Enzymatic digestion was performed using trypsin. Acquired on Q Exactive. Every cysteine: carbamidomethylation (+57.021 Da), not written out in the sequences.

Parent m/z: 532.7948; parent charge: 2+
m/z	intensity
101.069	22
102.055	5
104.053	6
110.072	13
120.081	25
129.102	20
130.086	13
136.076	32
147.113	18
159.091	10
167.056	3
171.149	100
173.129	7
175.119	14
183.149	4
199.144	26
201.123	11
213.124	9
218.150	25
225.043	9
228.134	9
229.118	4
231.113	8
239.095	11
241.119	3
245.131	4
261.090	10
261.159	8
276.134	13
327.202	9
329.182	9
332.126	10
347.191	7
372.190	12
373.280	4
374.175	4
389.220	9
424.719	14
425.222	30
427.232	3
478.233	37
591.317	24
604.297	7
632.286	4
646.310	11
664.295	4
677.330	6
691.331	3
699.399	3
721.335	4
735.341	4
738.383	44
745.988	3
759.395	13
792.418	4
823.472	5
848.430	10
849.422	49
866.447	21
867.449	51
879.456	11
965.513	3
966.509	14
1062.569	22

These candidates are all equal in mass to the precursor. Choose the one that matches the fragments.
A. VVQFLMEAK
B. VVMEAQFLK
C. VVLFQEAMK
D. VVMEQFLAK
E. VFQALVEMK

(A)

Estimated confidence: 99%
Peak annotations: 171.149 = a2; 849.422 = y7-NH3; 738.383 = y6; 478.233 = y4; 199.144 = b2; 120.081 = immonium F; 218.150 = y2; 591.317 = y5; 101.069 = immonium Q; 866.447 = y7; 129.102 = y1-H2O; 147.113 = y1; 424.719 = y7-H2O(2+); 130.086 = y1-NH3; 276.134 = int. QF; 201.123 = y2-NH3; 332.126 = int. MEA; 848.430 = y7-H2O; 261.090 = int. ME; 228.134 = int. VQ; 329.182 = y3-H2O; 327.202 = b3; 389.220 = int. QFL; 261.159 = int. FL; 347.191 = y3; 104.053 = immonium M; 102.055 = immonium E; 374.175 = int. LME; 245.131 = int. LM; 965.513 = y8